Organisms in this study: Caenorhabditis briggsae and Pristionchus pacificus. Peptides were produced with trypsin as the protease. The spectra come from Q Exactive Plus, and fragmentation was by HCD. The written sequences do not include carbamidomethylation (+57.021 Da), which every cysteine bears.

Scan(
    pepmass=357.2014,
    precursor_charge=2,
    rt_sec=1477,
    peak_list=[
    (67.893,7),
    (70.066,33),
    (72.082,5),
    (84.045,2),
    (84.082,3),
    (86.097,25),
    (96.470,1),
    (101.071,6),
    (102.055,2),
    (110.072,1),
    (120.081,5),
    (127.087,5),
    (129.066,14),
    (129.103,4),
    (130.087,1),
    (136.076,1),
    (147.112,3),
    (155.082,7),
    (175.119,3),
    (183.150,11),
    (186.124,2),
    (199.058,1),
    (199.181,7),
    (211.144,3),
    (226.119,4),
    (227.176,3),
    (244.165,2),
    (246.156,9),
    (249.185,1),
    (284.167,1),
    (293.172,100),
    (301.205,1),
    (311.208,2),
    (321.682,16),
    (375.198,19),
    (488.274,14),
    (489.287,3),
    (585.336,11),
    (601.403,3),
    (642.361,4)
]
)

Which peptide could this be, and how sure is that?
* AGPLEAR, very high

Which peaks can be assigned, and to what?
mz,ion
70.066,Imm-P
84.045,Imm-E-H2O
86.097,Imm-L/I
101.071,a2
102.055,Imm-E
127.087,internal GP-CO
129.066,b2
155.082,internal GP
175.119,y1
183.150,internal PL-CO
211.144,internal PL
226.119,b3
246.156,y2
284.167,y5-H2O 2+
293.172,y5 2+
321.682,y6 2+
375.198,y3
585.336,y5
642.361,y6

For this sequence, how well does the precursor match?
Calculated m/z 357.2007 implies an error of +2.0 ppm.

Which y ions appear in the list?
y1, y2, y3, y5 and y6.